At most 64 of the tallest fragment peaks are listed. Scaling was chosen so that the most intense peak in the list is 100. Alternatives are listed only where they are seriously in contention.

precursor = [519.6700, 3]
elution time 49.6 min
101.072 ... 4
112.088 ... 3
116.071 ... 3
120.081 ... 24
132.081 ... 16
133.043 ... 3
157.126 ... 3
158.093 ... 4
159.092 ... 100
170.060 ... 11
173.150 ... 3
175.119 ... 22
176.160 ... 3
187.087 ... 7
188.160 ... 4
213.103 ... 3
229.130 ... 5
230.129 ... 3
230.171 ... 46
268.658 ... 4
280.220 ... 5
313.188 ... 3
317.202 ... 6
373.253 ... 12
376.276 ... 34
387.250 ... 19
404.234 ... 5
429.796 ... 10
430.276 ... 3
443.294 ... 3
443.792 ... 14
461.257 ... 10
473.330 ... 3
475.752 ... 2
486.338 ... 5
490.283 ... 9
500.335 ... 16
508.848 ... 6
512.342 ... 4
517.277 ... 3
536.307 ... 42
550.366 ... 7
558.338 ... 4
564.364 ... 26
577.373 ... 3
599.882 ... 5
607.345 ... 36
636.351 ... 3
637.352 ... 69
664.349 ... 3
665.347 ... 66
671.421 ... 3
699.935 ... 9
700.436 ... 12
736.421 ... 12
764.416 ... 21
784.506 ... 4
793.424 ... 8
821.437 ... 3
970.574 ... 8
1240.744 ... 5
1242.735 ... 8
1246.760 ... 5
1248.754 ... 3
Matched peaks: y1 +R 175.119, y4 +ALA 430.276, y5 +Q 558.338, y6 +L 671.421, y7 +L 784.506, y9 +GE 970.574, b3^2 +[TMT6plex]-K[TMT6plex]GE 387.250, b4^2 +L 443.792, b5^2 +L 500.335, b6^2 +Q 564.364, b7^2 +A 599.882, y1-17 158.093, y2-17 229.130, immonium Q 101.072, immonium R-17 112.088, cleaved tag 230.171
Peptide call: [TMT6plex]-K[TMT6plex]GELLQALAR (0.99)
Modified residues: a TMT 6/10/11-plex tag on the N-terminus and a TMT 6/10/11-plex tag on K1 | Chemical formula: C64[13C]8H127N17[15N]2O18 | Error: +4.2 ppm | Bonds covered: 7 of 9 | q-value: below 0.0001 | Protein match: Tripartite motif-containing protein 54 (Trim54, Q9ERP3) | Residues: 228-237 | Residues the ladder does not order: G2-E3, L8-A9
Further peaks fit a co-eluting peptide: [TMT6plex]-SSGGFVWAC[Carbamidomethyl]K[TMT6plex] (3+), giving y1 376.276, b2 404.234, b3 461.257, y2 536.307, y3 607.345, b5 665.347, b6 764.416, y4 793.424

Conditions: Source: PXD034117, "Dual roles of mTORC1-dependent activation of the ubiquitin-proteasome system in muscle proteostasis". The sample was obtained from Mus musculus. Recorded for this sample: material: skeletal muscle. The proteins were cleaved with trypsin. Instrument for these spectra: Q Exactive HF.